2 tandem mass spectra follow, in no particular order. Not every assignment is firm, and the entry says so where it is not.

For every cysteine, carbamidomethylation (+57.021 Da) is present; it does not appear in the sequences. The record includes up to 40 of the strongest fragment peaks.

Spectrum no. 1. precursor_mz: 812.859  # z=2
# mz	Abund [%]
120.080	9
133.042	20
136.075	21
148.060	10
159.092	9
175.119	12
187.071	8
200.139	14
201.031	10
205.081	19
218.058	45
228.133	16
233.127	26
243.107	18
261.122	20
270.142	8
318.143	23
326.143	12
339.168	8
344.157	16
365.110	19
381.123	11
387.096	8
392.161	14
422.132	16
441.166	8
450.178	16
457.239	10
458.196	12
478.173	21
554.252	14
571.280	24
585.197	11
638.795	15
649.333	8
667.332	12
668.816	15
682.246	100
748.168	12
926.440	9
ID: NTQNLLQMPYGCGE, probability 0.99
Calculated monoisotopic mass: 1623.7021 Da
Explained intensity: 81%
Backbone bonds with an ion: 9 of 13
Protein match: Alpha-2-macroglobulin (A2M, Q7SIH1)
Location: 998-1011
Ion assignments: 148.06 [y1] | 205.08 [y2] | 365.11 [y3] | 422.13 [y4] | 585.20 [y5] | 682.25 [y6] | 344.16 [b3] | 458.20 [b4] | 571.28 [b5] | 187.07 [y2-H2O] | 326.14 [b3-H2O] | 441.17 [b4-NH3] | 554.25 [b5-NH3] | 667.33 [b6-NH3] | 926.44 [b8-NH3] | 200.14 [internal-NL-CO] | 218.06 [internal-GC] | 228.13 [internal-NL] | 233.13 [internal-PY-CO] | 243.11 [internal-QN] | 261.12 [internal-PY] | 318.14 [internal-PYG] | 381.12 [internal-YGC] | 392.16 [internal-MPY] | 457.24 [internal-TQNL] | 478.17 [internal-PYGC] | 133.04 [imm(C(cam))] | 136.08 [imm(Y)]

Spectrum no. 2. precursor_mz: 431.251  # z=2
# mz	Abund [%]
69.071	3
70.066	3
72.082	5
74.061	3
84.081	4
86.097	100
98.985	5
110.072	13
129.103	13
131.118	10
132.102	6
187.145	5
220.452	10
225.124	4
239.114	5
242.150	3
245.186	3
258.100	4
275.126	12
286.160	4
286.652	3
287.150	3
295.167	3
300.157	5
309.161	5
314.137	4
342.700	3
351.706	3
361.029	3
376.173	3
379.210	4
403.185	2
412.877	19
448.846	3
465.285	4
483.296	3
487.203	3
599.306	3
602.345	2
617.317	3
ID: IQHHTLL, probability 0.80 or other, probability 0.20
Ion assignments: 132.10 [y1] | 245.19 [y2] | 483.30 [y4] | 242.15 [b2] | 379.21 [b3] | 617.32 [b5] | 309.16 [b5^2+] | 465.29 [y4-H2O] | 602.35 [y5-H2O] | 225.12 [b2-NH3] | 599.31 [b5-H2O] | 300.16 [b5-H2O^2+] | 239.11 [internal-HT] | 275.13 [internal-HH] | 376.17 [internal-HHT] | 403.19 [internal-QHH] | 74.06 [imm(T)] | 86.10 [imm(L/I)] | 110.07 [imm(H)]

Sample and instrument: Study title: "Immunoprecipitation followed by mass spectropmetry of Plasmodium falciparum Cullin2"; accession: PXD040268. Sample origin: Plasmodium falciparum 3D7. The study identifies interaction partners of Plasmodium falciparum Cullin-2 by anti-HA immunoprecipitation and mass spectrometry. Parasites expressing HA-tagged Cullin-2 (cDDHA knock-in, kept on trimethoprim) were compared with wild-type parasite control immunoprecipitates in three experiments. The proteins had been digested by trypsin. For these measurements the instrument was Q Exactive HF and fragmentation was done by HCD.